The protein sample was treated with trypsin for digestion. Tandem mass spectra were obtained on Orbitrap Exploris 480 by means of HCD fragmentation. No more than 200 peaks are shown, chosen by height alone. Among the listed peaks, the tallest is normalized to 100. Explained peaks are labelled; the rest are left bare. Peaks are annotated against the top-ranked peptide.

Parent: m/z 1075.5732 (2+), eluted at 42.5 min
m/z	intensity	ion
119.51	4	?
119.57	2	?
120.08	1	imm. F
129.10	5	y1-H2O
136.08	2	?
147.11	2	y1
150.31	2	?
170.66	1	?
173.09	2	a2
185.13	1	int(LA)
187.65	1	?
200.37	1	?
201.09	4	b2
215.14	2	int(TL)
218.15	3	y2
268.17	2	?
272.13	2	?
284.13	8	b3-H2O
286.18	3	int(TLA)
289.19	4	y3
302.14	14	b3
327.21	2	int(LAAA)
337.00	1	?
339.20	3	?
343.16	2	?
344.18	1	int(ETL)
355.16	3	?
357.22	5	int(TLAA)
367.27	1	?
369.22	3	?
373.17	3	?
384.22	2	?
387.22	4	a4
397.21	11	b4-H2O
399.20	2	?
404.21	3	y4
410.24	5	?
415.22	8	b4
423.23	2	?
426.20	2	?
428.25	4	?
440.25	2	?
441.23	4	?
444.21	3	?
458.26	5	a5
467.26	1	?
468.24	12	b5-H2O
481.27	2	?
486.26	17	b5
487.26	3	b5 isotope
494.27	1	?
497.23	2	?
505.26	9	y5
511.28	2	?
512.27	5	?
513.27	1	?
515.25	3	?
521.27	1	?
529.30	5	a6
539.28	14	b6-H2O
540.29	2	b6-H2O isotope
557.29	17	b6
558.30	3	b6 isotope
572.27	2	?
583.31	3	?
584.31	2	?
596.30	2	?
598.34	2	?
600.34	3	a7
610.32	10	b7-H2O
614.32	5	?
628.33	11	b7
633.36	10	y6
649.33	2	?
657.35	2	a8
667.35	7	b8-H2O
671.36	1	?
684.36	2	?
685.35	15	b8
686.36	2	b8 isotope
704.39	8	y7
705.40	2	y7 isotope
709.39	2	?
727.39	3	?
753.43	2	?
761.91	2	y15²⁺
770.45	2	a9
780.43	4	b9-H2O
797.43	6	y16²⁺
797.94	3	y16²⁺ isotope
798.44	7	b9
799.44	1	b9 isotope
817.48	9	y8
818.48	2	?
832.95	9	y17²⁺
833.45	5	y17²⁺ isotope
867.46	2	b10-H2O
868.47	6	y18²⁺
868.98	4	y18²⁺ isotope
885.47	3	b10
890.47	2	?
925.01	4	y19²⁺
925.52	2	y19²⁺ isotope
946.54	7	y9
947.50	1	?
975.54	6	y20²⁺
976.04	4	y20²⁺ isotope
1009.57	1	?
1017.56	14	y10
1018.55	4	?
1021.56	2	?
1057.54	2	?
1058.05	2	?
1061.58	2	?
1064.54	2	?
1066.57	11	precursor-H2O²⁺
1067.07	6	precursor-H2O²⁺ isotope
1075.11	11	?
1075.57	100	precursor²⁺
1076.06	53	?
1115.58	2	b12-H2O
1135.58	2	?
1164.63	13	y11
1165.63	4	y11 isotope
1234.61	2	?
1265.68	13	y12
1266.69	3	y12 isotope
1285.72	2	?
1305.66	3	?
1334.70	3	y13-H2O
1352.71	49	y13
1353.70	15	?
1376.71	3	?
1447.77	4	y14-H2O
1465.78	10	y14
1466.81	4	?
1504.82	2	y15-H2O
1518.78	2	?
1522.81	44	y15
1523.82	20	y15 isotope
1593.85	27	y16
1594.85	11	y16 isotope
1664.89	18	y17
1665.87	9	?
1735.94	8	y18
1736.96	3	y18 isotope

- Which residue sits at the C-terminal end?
  K, that is, lysine.

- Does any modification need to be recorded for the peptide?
  Nope.

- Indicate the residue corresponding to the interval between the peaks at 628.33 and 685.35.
  Peak-to-peak difference 57.02; matches glycine (G), residue mass 57.02.

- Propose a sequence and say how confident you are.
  {"AETLAAAGISTFAELAKTDAAK": "99%"}

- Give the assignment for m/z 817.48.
  m/z 817.48 is y8: the last 8 residues (LAKTDAAK), charge 1+.

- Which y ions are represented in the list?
  y1, y2, y3, y4, y5, y6, y7, y8, y9, y10, y11, y12, y13, y14, y15, y16, y17, y18, y19 and y20.

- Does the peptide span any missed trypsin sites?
  The missed-cleavage count is 1, with no cut after K17.